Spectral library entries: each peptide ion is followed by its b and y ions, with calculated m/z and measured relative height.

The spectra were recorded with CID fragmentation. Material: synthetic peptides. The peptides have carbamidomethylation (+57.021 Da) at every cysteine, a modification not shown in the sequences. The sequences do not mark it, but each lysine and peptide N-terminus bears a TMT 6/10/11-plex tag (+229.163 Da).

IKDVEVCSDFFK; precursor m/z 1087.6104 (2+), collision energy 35
(343.254,3) b1
(376.276,16) y1
(523.344,12) y2
(670.413,100) y3
(700.512,14) b2
(752.908,18) b9^2
(785.440,6) y4
(815.539,82) b3
(826.442,7) b10^2
(872.472,12) y5
(899.976,2) b11^2
(914.608,14) b4
(916.487,26) y11^2
(1032.502,23) y6
(1043.650,38) b5
(1131.571,22) y7
(1142.719,24) b6
(1260.613,13) y8
(1302.749,4) b7
(1359.682,57) y9
(1389.781,4) b8
(1474.708,17) y10
(1504.808,100) b9
(1651.877,10) b10
(1798.945,15) b11
(1831.966,8) y11

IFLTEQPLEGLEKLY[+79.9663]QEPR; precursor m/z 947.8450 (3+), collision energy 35
(272.172,15) y2
(343.254,21) b1
(386.655,3) y5^2
(401.214,4) y3
(443.197,3) y6^2
(490.323,28) b2
(529.273,10) y4
(603.407,24) b3
(621.826,18) y7^2
(686.347,13) y8^2
(704.454,24) b4
(742.889,8) y9^2
(771.400,69) y10^2
(772.303,28) y5
(833.497,55) b5
(835.921,15) y11^2
(885.387,33) y6
(892.463,42) y12^2
(940.990,3) y13^2
(961.556,51) b6
(979.074,17) b13^2
(1005.019,6) y14^2
(1035.616,28) b14^2
(1058.608,7) b7
(1069.540,7) y15^2
(1120.064,24) y16^2
(1157.131,20) b15^2
(1171.692,13) b8
(1176.606,18) y17^2
(1221.160,14) b16^2
(1242.645,11) y7
(1250.140,25) y18^2
(1285.682,100) b17^2
(1300.735,27) b9
(1334.208,14) b18^2
(1357.756,7) b10
(1371.687,5) y8
(1470.841,6) b11
(1484.771,1) y9
(1541.793,7) y10
(1599.883,9) b12
(1670.835,2) y11
(1880.972,2) y13

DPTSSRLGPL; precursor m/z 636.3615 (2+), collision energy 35
(229.155,6) y2
(286.176,2) y3
(345.197,64) b1
(399.260,1) y4
(415.740,1) y8^2
(437.235,18) b6^2
(442.250,1) b2
(493.777,4) b7^2
(522.288,6) b8^2
(543.298,10) b3
(555.361,3) y5
(570.814,13) b9^2
(630.330,2) b4
(642.393,1) y6
(717.362,2) b5
(729.425,3) y7
(830.473,2) y8
(873.463,1) b6
(927.526,100) y9
(1043.568,4) b8

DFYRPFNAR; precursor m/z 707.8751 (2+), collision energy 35
(345.197,9) b1
(360.199,1) y3
(406.219,1) b4^2
(492.266,2) b2
(507.267,1) y4
(528.279,1) b6^2
(535.780,100) y8^2
(585.301,4) b7^2
(604.320,20) y5
(620.819,11) b8^2
(655.329,3) b3
(760.421,1) y6
(811.430,8) b4
(923.485,1) y7
(1070.553,4) y8
(1169.594,2) b7
(1240.631,7) b8